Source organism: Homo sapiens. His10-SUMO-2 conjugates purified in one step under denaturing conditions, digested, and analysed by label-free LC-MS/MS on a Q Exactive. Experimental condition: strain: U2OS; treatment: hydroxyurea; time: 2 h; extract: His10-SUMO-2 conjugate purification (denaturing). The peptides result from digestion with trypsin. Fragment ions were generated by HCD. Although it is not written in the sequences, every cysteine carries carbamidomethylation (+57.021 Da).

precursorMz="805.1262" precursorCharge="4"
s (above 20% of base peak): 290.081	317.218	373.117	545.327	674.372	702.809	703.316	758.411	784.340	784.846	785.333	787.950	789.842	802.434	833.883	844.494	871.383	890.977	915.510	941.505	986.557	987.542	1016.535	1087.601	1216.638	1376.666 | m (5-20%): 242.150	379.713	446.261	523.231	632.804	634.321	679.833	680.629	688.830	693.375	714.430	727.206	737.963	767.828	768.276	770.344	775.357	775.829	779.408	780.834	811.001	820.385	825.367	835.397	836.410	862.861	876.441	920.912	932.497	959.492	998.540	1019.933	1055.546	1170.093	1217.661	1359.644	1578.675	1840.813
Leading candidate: SSPSFSSLHYQDAGNYVCETALQEVEGLK at M+1 - very likely
PTMs: only the fixed ones
Theoretical neutral mass: 3215.4717 Da
Share of listed intensity explained: 46%
Bonds covered: 12 of 28
Protein's organism: Homo sapiens
Annotation: 242.150 [int LQ], 290.081 [int CE], 317.218 [y3], 446.261 [y4], 545.327 [y5], 674.372 [y6], 679.833 [y12-H2O^2], 688.830 [y12^2], 775.357 [b8-H2O], 780.834 [b15-H2O^2], 789.842 [b15^2], 802.434 [y7], 862.861 [b16-NH3^2], 871.383 [b16^2], 915.510 [y8], 920.912 [b17^2], 986.557 [y9], 1087.601 [y10], 1216.638 [y11], 1359.644 [y12-NH3], 1376.666 [y12], 1578.675 [b15], 1840.813 [b17]